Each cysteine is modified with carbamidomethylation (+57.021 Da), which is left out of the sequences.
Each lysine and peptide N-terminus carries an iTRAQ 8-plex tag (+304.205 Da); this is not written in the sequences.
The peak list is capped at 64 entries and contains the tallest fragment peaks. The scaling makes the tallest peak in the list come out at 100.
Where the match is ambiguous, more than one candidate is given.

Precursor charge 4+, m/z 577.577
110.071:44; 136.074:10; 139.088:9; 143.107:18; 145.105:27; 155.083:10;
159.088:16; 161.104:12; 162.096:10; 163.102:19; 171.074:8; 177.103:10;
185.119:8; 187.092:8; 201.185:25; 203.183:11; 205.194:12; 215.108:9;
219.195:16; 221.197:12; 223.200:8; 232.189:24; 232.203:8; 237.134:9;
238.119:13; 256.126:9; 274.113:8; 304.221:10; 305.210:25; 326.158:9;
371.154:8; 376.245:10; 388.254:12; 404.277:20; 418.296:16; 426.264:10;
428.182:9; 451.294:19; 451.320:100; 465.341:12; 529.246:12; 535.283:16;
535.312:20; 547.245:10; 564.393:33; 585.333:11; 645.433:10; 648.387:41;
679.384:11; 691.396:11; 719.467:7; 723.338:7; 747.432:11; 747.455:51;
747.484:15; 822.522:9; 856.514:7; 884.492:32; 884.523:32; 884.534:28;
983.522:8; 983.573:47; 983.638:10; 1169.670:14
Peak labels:
| m/z | ion |
|---|---|
| 451.32 | y1 |
| 564.39 | y2 |
| 535.31 | b2 |
| 648.39 | b3 |
| 747.46 | b4 |
| 884.52 | b5 |
| 983.57 | b6 |
| 1169.67 | b7 |
| 585.33 | b7^2 |
| 856.51 | a5 |
| 371.15 | internal PGTD |
| 110.07 | H immonium |
Interpretation: TEIVHVWPGTDGFLK (almost certain)
Mods: only the fixed ones | Molecular formula: C94[13C]14H167N25[15N]2O28 | Calculated mass: 2306.2884 Da | Matched intensity: 38% | Bond coverage: 8 of 14 | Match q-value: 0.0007 | Protein's organism: Felis catus | Residues whose order the peaks leave open: T1-E2, P8-F13

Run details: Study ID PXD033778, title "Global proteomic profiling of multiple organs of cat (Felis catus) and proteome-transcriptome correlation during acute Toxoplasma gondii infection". Biological source: Felis catus. Cats were orally infected with Toxoplasma gondii PRU cysts or given PBS, and six organs were harvested on day 7 post-infection. iTRAQ 8-plex proteomics compared infected and control cats in each organ. Conditions of this sample: time: 7 days post-infection. Proteins were cut into peptides with trypsin. The spectra were recorded on TripleTOF 5600.